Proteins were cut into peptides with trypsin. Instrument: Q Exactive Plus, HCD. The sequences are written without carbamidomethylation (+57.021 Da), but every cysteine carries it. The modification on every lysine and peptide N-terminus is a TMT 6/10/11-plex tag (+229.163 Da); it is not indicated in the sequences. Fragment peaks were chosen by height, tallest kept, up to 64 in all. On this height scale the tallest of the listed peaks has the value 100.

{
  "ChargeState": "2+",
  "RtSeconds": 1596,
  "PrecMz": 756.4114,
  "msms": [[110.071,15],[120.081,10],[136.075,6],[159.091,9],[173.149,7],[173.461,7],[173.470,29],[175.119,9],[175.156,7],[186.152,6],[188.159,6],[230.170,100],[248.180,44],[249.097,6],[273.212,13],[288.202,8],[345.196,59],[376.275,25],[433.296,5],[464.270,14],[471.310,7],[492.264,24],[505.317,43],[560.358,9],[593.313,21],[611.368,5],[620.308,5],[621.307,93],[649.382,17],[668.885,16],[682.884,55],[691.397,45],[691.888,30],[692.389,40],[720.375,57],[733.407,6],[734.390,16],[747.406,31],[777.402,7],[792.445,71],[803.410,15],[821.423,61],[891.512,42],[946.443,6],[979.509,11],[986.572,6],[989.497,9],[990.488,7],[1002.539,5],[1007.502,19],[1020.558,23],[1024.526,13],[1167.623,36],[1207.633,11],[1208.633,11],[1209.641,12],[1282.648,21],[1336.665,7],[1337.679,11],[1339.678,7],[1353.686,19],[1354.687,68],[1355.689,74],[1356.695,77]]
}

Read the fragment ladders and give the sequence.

Given a precursor m/z of 756.4114 and a charge of 2+, the neutral mass equals 1510.808 Da.

y ions, from the C-terminus, starting at water plus a proton (19.018):
y2 505.317: +486.299 = maybe E + K(+229.16); order not shown
y3 691.397: +186.080 = W
y4 792.445: +101.048 = T
y5 891.512: +99.067 = V
y6 1020.558: +129.046 = E
y7 1167.623: +147.065 = F
The gap from the last y ion to the whole peptide (MH+) is 344.19, which corresponds to D with the terminal +229.16

From the N-terminus, the b series, with one proton (1.007) as its origin:
b1 345.196: +344.189 = D with the terminal +229.16
b2 492.264: +147.068 = F
b3 621.307: +129.043 = E
b4 720.375: +99.068 = V
b5 821.423: +101.048 = T
b6 1007.502: +186.079 = W
Last b -> MH+ - H2O (whole peptide): 486.30 = maybe E + K(+229.16); order not shown

From these steps alone: DFEVTW[486.299 Da].

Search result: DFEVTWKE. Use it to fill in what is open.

The gap of 486.299 is K(tmt)E, calculated 486.300.
Its calculated mass is 1510.807 Da, and the precursor gives 1510.808.

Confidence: confident, 99%
Fragment assignments: {"230.170": "cleaved tag", "621.307": "b3", "792.445": "y4", "821.423": "b5", "345.196": "b1", "720.375": "b4", "682.884": "b7^2", "691.397": "y3", "505.317": "y2", "891.512": "y5", "1167.623": "y7", "747.406": "parent-18^2", "492.264": "b2", "1020.558": "y6", "593.313": "a3", "1007.502": "b6", "803.410": "b5-18", "464.270": "a2", "979.509": "a6", "120.081": "imm F", "989.497": "b6-18", "159.091": "imm W", "1002.539": "y6-18"}